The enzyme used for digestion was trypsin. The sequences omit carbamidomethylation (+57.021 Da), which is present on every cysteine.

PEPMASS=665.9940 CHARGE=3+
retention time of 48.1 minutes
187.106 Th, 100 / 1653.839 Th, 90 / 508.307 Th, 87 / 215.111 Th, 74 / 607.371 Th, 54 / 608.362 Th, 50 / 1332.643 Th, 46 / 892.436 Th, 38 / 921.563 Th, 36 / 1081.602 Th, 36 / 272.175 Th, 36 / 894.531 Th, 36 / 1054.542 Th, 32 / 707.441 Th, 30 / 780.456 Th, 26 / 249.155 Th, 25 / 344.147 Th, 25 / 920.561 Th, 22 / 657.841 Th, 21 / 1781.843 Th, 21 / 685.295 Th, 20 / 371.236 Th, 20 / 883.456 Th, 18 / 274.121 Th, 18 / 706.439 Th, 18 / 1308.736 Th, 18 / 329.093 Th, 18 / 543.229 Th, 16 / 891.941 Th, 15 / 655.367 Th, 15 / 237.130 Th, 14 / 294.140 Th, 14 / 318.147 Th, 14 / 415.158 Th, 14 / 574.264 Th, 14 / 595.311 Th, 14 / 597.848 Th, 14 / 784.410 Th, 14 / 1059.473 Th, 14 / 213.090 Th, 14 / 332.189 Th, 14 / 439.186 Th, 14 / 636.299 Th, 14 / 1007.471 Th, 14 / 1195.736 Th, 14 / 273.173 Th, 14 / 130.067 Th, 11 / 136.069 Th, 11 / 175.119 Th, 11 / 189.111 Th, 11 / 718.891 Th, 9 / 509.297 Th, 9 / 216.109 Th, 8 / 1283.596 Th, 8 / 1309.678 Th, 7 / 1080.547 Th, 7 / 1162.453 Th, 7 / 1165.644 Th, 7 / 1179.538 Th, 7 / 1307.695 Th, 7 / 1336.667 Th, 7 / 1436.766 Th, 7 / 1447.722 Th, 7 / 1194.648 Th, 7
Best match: DVEGCQNLCTLVVHVPR
Conf.: confident
Modified residues: only the fixed ones; Calculated monoisotopic mass: 1994.9666 Da; Cleavages seen: 10 of 16; Measured neutral mass: 1994.960 Da
Peak identities: {"y1": 175.12, "a2": 187.11, "y2": 272.18, "y2 13C": 273.17, "b3": 344.15, "y3": 371.24, "y4": 508.31, "y5": 607.37, "y6": 706.44, "y8": 920.56, "y11": 1307.70, "y15": 1781.84}